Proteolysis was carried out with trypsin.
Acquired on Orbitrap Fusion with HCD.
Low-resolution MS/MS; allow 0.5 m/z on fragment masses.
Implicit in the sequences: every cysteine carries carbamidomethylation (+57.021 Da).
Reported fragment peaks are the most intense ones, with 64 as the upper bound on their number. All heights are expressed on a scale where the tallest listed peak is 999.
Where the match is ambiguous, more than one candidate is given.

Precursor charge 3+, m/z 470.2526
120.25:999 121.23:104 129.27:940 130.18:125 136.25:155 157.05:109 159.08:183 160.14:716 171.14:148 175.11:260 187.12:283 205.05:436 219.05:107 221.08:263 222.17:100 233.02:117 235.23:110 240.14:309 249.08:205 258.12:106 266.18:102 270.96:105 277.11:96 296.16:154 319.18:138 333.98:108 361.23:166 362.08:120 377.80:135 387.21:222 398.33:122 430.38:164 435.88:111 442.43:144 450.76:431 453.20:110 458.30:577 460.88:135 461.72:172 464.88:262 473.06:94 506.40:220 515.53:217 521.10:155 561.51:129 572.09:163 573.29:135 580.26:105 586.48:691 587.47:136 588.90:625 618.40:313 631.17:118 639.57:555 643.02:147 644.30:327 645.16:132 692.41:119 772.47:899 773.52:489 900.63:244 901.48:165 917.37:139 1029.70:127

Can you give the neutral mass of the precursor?
Result 1407.736 Da; calc: (m/z − 1.00728) × 3.

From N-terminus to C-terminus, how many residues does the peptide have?
Residues: 11.

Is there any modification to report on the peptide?
No modification to report.

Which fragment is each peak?
| m/z | ion |
|---|---|
| 175.11 | y1 +R |
| 458.30 | y4 +AVI |
| 586.48 | y5 +Q |
| 772.47 | y6 +W |
| 900.63 | y7 +K |
| 450.76 | y7²⁺ |
| 1029.70 | y8 +E |
| 515.53 | y8²⁺ |
| 588.90 | y9²⁺ +F |
| 639.57 | y10²⁺ +T |
| 233.02 | b2 +MT |
| 319.18 | b5²⁺ +FEK |
| 561.51 | b9²⁺ |
| 205.05 | a2 |
| 387.21 | y3 or y6²⁺ |
| 120.25 | F immonium |
| 159.08 | W immonium |
| 587.47 | y5 M+1 |
| 773.52 | y6 M+1 |
| 901.48 | y7 M+1 |

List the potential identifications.
MTFEKWQAVIR
Est. probability: 99%

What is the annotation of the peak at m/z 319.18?
You are looking at b5²⁺ at m/z 319.18, which corresponds to the first 5 residues (MTFEK), charge 2+.

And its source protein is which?
Acetoacetyl-CoA reductase (phaB, Q9API9), residues 96 to 106; it is shared, with other genes numbering 1.